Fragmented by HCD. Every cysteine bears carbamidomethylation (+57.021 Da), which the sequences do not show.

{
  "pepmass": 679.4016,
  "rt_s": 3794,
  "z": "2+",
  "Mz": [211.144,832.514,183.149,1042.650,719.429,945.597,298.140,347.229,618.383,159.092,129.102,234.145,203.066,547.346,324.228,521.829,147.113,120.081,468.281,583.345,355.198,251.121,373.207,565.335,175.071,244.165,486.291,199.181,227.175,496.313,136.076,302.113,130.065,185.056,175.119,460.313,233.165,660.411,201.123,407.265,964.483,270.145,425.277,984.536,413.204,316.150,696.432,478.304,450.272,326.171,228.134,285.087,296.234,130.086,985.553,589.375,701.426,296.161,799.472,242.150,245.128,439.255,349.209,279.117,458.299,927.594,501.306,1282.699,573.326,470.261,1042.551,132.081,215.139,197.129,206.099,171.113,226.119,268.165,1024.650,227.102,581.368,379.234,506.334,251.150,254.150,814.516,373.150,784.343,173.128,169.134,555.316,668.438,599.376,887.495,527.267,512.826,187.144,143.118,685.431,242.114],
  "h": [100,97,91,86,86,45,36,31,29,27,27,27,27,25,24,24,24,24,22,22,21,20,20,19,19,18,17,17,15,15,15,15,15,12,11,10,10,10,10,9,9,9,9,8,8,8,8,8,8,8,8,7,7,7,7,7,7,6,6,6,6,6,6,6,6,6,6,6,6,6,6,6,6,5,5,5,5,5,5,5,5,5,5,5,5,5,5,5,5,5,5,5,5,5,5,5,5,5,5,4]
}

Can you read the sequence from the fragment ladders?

Charge 2+ and m/z 679.4016 put the neutral mass of the precursor at 1356.789 Da.

The y series goes from the C-terminus, and its starting value is water plus a proton (19.018):
y1 147.113: +128.095 = K
y2 234.145: +87.032 = S
y3 347.229: +113.084 = L/I
y4 460.313: +113.084 = L/I
y5 547.346: +87.033 = S
y6 618.383: +71.037 = A
y7 719.429: +101.046 = T
y8 832.514: +113.085 = L/I
y9 945.597: +113.083 = L/I
y10 1042.650: +97.053 = P
From the end of the y ladder to the whole peptide (MH+): 315.15 = a gap of unknown composition

The b series goes from the N-terminus, and its starting value is a proton (1.007):
b2 203.066: +202.059 = possibly A + M, or D + S
b3 316.150: +113.084 = L/I
b4 413.204: +97.054 = P

These steps get as far as <gap 202.059>LPLLTASLLSK, leaving the gaps open. Read L as L or I.

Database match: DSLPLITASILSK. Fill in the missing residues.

202.059: DS, 202.059 by calculation
The whole peptide comes to 1356.786 Da, against 1356.789 measured.

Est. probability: 99%
Peak labels: internal LP = 211.144; y8 = 832.514; internal LP-CO = 183.149; y10 = 1042.650; y7 = 719.429; y9 = 945.597; b3-H2O = 298.140; y3 = 347.229; y6 = 618.383; y1-H2O = 129.102; y2 = 234.145; b2 = 203.066; y5 = 547.346; internal LPL = 324.228; y10^2 = 521.829; y1 = 147.113; internal PLITAS = 583.345; internal ITAS = 373.207; a2 = 175.071; internal LI-CO = 199.181; internal LI = 227.175; internal PLITA = 496.313; b2-H2O = 185.056; y4 = 460.313; internal SL = 201.123; internal PLIT = 425.277; b4 = 413.204; b3 = 316.150; y1-NH3 = 130.086; y7-H2O = 701.426; y9-H2O = 927.594; internal IT = 215.139; internal IT-H2O = 197.129; y10-H2O = 1024.650; internal SL-CO = 173.128; y10-H2O^2 = 512.826; internal IT-CO = 187.144